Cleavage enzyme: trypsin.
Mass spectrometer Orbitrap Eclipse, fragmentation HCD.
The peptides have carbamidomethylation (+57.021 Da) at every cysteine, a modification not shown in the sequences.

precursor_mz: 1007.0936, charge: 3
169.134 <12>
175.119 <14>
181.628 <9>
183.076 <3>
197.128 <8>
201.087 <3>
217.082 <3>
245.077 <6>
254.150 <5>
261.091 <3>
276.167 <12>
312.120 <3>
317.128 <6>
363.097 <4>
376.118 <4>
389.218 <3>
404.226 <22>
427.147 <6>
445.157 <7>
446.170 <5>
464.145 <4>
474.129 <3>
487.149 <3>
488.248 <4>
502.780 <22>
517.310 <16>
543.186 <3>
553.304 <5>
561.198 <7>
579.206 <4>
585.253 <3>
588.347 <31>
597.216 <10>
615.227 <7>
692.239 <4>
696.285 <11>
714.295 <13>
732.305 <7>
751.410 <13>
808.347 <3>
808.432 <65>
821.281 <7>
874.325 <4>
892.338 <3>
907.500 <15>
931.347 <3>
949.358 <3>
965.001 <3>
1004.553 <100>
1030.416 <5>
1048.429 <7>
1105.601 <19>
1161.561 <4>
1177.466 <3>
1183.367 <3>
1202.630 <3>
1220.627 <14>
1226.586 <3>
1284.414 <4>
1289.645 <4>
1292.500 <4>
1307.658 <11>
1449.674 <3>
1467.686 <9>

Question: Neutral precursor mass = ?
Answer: From (m/z − 1.00728) × 3 we get 3018.259 Da.

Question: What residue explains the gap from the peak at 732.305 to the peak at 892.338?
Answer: The difference is 160.033, which corresponds to cysteine (C) with carbamidomethylation, residue mass 160.031.

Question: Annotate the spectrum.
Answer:
* 175.119 = y1
* 276.167 = y2
* 404.226 = y3
* 517.310 = y4
* 588.347 = y5
* 751.410 = y6
* 808.432 = y7
* 907.500 = y8
* 1004.553 = y9
* 502.780 = y9 2+
* 1105.601 = y10
* 553.304 = y10 2+
* 1220.627 = y11
* 1307.658 = y12
* 1467.686 = y13
* 201.087 = b2
* 445.157 = b4
* 732.305 = b7
* 892.338 = b8
* 949.358 = b9
* 1048.429 = b10
* 1177.466 = b11
* 1292.500 = b12
* 1289.645 = y12-H2O
* 1449.674 = y13-H2O
* 183.076 = b2-H2O
* 312.120 = b3-H2O
* 427.147 = b4-H2O
* 615.227 = b6-H2O
* 714.295 = b7-H2O
* 874.325 = b8-H2O
* 931.347 = b9-H2O
* 1030.416 = b10-H2O
* 169.134 = internal-PV-CO
* 197.128 = internal-PV
* 217.082 = internal-DT
* 245.077 = internal-ED
* 254.150 = internal-PVG
* 261.091 = internal-ME
* 317.128 = internal-VCG
* 363.097 = internal-CSD
* 376.118 = internal-EDM
* 446.170 = internal-CGVE
* 464.145 = internal-CSDT
* 488.248 = internal-PVGYA

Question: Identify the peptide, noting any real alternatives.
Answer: EAEDSTVCGVEDMECSDTPVGYAIQTR
ID confidence: 99%

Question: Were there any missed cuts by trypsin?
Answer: No missed sites.

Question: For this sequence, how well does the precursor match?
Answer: That is an error of +2.0 ppm, since the calculated m/z is 1007.0916.